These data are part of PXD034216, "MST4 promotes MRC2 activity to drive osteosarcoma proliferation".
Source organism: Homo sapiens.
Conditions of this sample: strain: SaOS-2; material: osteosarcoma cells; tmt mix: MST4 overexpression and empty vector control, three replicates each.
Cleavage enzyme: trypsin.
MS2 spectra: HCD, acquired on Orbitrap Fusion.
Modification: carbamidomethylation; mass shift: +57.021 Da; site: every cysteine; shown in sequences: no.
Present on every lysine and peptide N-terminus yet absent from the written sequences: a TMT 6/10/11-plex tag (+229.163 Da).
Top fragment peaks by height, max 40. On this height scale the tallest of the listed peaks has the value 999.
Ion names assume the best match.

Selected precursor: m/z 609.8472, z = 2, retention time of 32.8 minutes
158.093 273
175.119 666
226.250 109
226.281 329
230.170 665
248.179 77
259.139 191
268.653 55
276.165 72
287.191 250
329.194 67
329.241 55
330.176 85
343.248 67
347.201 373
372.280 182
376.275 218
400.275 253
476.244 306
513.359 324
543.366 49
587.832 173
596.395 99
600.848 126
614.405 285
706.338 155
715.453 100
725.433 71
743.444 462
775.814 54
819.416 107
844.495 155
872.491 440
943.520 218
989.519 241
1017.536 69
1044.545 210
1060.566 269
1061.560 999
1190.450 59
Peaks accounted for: y1 +R = 175.12, y2 +T = 276.17, y3 +A = 347.20, y4 +E = 476.24, y6 +TE = 706.34, y7 +L = 819.42, b1 +G = 287.19, b2 +L = 400.28, b3 +L = 513.36, b4 +T = 614.41, b5 +E = 743.44, b6 +E = 872.49, b7 +A = 943.52, y1-NH3 = 158.09, y2-NH3 = 259.14, y3-H2O = 329.19, y3-NH3 = 330.18, b4-H2O = 596.40, b5-H2O = 725.43, a2 = 372.28, a5 = 715.45, a6 = 844.50, parent-H2O^2+ = 600.85, intact tag = 230.17
Suggested sequence: GLLTEEATR
Confidence in the match: firm
Modifications: only the fixed ones
Molecular formula: C49[13C]4H92N13[15N]O18
Calculated mass: 1217.6819 Da
Precursor error: -1.6 ppm
Matched intensity: 66%
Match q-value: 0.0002
Stretches of unproven order: none